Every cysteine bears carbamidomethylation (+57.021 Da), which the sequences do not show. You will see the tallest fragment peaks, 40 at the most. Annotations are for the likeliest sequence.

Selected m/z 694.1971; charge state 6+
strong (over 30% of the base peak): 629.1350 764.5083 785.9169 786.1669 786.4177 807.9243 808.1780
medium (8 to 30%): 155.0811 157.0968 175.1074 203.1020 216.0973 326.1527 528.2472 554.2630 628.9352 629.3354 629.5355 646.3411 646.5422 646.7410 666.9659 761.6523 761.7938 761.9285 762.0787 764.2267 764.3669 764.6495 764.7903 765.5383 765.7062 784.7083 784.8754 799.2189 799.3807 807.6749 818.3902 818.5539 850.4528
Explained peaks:
| m/z | ion |
|---|---|
| 175.1074 | y3++ +TTK |
| 216.0973 | b2+ +NT |
Leading candidate: NTFAEVTGLSPGVTYYFKVFAVSHGRESKPLTAQQTTK
Posterior probability: 60%
Observed mass: 4159.139 Da

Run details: The sample: material: plasma. Proteolysis: trypsin. Fragmentation was carried out by HCD.